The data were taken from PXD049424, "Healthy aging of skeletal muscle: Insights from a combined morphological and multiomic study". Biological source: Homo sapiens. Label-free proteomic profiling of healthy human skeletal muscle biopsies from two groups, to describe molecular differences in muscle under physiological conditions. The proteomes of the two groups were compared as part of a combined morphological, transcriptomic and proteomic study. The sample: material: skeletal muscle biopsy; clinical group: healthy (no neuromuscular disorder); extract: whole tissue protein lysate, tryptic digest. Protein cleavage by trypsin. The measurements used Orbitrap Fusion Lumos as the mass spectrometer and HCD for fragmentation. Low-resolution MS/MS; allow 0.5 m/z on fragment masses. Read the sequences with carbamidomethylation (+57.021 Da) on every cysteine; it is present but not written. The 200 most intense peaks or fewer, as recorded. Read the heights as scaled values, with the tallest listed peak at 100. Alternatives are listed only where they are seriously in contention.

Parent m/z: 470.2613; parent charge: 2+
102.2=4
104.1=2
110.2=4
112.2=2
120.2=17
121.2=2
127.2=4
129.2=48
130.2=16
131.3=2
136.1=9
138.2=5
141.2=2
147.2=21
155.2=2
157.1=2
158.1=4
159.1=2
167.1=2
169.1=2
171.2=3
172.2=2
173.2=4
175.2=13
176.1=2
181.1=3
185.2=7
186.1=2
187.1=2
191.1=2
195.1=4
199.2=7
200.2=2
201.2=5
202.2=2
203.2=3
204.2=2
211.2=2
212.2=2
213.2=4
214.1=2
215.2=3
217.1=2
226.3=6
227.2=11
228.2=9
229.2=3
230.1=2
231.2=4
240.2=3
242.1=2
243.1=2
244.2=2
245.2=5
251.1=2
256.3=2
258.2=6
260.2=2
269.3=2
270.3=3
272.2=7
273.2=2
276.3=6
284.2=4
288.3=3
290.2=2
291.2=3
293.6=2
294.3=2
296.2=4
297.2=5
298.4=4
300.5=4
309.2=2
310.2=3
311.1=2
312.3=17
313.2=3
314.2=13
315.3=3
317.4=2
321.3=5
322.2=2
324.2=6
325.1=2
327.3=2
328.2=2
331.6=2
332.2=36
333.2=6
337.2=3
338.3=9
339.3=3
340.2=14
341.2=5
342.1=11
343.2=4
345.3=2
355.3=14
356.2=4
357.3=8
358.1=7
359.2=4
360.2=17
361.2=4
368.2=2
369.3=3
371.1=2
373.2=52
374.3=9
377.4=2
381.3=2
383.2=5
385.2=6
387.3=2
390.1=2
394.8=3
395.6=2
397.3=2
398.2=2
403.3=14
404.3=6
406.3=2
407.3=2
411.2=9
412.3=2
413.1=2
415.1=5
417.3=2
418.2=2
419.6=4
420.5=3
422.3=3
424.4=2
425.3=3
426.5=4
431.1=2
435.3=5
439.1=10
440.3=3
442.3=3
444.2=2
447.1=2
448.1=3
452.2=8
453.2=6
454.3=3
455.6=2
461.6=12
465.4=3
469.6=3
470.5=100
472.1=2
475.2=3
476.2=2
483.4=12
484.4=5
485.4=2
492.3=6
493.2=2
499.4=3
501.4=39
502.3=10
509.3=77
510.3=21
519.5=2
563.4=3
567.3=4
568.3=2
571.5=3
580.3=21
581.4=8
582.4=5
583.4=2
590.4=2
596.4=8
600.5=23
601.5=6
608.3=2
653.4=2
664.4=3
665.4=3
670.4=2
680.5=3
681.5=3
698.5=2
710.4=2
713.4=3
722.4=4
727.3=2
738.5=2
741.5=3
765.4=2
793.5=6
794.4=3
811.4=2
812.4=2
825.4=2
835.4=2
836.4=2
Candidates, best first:
1) [-17.0265]-QDIVKPEK, probability 99%
Mods: cyclisation to pyroglutamate on the N-terminus
Elemental formula: C42H70N10O14
Precursor error: +0.8 ppm
Matched intensity: 27%
Bonds covered: 6 of 7
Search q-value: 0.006
Measured neutral mass: 938.508 Da
Order not fixed by the main ion series: Q1-D2
Explained peaks: 147.2 is y1, 276.3 is y2, 373.2 is y3, 501.4 is y4, 600.5 is y5, 357.3 is y6++, 227.2 is b2, 340.2 is b3, 567.3 is b5, 664.4 is b6, 793.5 is b7, 129.2 is y1-H2O, 355.3 is y3-H2O, 199.2 is a2, 312.3 is a3, 411.2 is a4, 461.6 is precursor-H2O++, 374.3 is y3 isotope, 502.3 is y4 isotope, 568.3 is b5 isotope, 601.5 is y5 isotope, 794.4 is b7 isotope